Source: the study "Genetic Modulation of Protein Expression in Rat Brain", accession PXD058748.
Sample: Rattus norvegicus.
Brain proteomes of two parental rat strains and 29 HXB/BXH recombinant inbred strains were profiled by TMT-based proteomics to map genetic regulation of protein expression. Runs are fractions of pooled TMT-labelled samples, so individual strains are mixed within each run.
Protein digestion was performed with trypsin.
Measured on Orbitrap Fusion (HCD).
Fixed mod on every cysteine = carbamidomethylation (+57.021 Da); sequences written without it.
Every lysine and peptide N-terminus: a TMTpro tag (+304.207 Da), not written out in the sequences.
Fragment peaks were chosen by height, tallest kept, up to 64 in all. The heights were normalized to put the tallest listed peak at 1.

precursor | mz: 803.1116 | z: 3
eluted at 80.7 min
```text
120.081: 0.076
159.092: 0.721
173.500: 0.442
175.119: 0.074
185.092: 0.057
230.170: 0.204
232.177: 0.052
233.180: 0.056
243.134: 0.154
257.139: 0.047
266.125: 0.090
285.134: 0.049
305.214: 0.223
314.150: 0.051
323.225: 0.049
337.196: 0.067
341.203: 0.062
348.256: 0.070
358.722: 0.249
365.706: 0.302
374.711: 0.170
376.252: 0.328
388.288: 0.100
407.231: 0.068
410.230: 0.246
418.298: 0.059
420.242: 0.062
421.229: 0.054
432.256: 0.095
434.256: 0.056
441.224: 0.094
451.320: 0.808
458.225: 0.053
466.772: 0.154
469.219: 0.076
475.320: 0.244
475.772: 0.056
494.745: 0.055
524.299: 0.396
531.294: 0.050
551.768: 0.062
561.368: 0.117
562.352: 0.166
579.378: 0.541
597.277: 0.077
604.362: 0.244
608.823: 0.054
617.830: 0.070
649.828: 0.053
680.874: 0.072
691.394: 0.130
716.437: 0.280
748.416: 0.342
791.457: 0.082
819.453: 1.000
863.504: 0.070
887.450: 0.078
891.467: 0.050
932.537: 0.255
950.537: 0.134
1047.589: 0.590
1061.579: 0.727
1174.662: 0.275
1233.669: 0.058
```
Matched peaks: 451.320 [y1] | 579.378 [y2] | 716.437 [y3] | 358.722 [y3++] | 863.504 [y4] | 432.256 [y4++] | 950.537 [y5] | 475.772 [y5++] | 1047.589 [y6] | 524.299 [y6++] | 1233.669 [y7] | 376.252 [b1] | 475.320 [b2] | 604.362 [b3] | 691.394 [b4] | 748.416 [b5] | 819.453 [b6] | 932.537 [b7] | 1061.579 [b8] | 1174.662 [b9] | 561.368 [y2-H2O] | 562.352 [y2-NH3] | 466.772 [y5-H2O++] | 608.823 [y7-NH3++] | 348.256 [a1] | 791.457 [a6] | 185.092 [int. PS] | 243.134 [int. LE] | 257.139 [int. FH-CO] | 266.125 [int. HQ] | 285.134 [int. FH] | 469.219 [int. PSFH] | 597.277 [int. PSFHQ] | 120.081 [imm F] | 159.092 [imm W] | 305.214 [cleaved tag]
ID: AVESGALELWPSFHQK (confidence 0.99)
Mods: only the fixed ones
Molecular formula: C99[13C]14H173N23[15N]4O30
Monoisotopic mass: 2406.3193 Da
Mass error: -2.6 ppm
Matched intensity: 76%
Order taken from the database: none